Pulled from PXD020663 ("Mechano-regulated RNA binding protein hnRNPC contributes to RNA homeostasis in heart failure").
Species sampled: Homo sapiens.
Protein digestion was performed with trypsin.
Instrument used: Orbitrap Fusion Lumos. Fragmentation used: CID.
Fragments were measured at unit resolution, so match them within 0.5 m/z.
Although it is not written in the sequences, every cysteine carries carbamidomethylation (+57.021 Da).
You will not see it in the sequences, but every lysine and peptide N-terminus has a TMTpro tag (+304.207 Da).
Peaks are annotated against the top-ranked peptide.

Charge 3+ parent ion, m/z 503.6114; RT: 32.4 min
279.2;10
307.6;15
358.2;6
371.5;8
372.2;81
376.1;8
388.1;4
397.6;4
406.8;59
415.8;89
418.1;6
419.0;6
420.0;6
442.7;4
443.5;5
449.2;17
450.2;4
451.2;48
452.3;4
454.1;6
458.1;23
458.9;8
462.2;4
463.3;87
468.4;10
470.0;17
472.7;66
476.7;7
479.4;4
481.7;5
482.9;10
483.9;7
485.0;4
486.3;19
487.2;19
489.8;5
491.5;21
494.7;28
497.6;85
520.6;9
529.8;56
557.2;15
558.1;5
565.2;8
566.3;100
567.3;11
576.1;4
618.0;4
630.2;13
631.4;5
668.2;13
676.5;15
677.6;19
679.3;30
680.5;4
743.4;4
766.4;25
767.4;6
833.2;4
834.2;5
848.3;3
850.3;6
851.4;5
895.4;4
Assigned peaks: 279.2 is b2^2; 307.6 is b3^2; 372.2 is b4^2; 406.8 is b5-H2O^2; 415.8 is b5^2; 451.2 is y1; 452.3 is y1 isotope; 463.3 is b6-H2O^2; 472.7 is b6^2; 476.7 is y6^2; 497.6 is p-H2O^3; 520.6 is b7-H2O^2; 529.8 is b7^2; 557.2 is b2; 558.1 is b2 isotope; 566.3 is y2; 567.3 is y2 isotope; 679.3 is y3; 743.4 is b4; 766.4 is y4; 767.4 is y4 isotope; 895.4 is y5
Sequence: DHGESLDK [99%]
Chemical formula: C52[13C]14H107N13[15N]4O22
Error: -0.3 ppm
Explained intensity: 68%
Protein: Titin (TTN, Q8WZ42)
Organism: Homo sapiens
Precursor neutral mass: 1507.812 Da
Stretches of unproven order: D1-H2